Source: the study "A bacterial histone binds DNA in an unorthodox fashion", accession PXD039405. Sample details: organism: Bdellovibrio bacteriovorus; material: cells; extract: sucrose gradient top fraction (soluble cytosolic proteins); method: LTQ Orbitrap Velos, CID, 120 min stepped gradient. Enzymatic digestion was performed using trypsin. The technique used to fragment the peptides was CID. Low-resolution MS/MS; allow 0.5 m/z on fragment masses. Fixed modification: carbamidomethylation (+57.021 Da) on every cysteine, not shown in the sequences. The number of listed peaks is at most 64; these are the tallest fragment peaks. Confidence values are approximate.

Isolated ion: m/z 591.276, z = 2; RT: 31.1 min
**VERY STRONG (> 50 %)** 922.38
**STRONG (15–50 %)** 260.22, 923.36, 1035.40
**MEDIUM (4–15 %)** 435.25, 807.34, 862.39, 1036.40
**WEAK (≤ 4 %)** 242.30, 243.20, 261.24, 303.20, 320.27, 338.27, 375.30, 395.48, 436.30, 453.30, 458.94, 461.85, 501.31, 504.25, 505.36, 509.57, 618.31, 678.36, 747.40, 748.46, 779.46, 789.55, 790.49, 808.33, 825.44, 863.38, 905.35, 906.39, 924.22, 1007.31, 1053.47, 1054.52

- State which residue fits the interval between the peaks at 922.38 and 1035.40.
  It works out to 113.02, which fits leucine or isoleucine (L/I) (residue mass 113.08).

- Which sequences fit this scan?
  YRDENEDLK (prob. 0.99)

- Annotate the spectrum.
  922.38 -> b(7); 923.36 -> b(7) M+1; 260.22 -> y(2); 1035.40 -> b(8); 1036.40 -> b(8) M+1; 807.34 -> b(6); 435.25 -> b(3); 862.39 -> y(7); 808.33 -> b(6) M+1; 678.36 -> b(5); 242.30 -> y(2)-H2O; 618.31 -> y(5); 905.35 -> b(7)-NH3; 747.40 -> y(6); 303.20 -> b(2)-NH3; 375.30 -> y(3); 863.38 -> y(7) M+1; 906.39 -> b(7)-NH3 M+1; 436.30 -> b(3) M+1; 748.46 -> y(6) M+1

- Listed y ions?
  y2, y3, y5, y6 and y7.